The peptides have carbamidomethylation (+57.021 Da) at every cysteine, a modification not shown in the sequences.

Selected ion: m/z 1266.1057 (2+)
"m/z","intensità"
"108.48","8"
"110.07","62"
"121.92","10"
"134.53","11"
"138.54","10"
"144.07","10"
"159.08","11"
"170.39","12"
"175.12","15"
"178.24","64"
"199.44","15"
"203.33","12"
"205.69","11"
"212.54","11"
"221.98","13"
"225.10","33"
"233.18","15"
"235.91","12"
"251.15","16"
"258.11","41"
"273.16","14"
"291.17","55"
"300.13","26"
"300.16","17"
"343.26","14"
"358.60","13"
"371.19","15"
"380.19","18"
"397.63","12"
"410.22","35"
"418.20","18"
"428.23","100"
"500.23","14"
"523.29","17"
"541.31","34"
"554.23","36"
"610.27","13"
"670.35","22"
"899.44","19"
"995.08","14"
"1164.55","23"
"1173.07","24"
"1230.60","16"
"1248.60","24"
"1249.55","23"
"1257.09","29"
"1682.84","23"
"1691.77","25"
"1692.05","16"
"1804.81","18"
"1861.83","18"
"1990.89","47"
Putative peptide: ADAIEYADERDQSQVGIEIHSGK [high, 99%]
Mods: none | Elemental formula: C106H167N31O41 | Mass error: +1.3 ppm | Explained intensity: 63% | Bond coverage: 14 of 22 | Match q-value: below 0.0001 | Precursor neutral mass: 2530.197 Da
Identified fragments: 291.17 = y3, 428.23 = y4, 541.31 = y5, 670.35 = y6, 1682.84 = y15, 899.44 = y16(2+), 1173.07 = y21(2+), 1230.60 = y22(2+), 258.11 = b3, 371.19 = b4, 500.23 = b5, 1249.55 = b11, 1691.77 = b15, 1861.83 = b17, 1990.89 = b18, 1164.55 = b21(2+), 273.16 = y3-H2O, 410.22 = y4-H2O, 523.29 = y5-H2O, 159.08 = a2, 1257.09 = precursor-H2O(2+), 225.10 = int. HS, 251.15 = int. IH, 300.16 = int. DAI, 380.19 = int. EIH, 110.07 = imm(H)

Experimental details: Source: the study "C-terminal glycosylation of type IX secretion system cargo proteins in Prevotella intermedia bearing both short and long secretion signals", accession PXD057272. Material from Prevotella intermedia ATCC 25611 = DSM 20706 was analysed. Sample details: strain: ATCC 25611; medium: brain-heart infusion and tryptic soy broth with hemin, vitamin K and cysteine; time: 24 h growth. Proteolysis: trypsin. The peptides were measured on Orbitrap Fusion Lumos.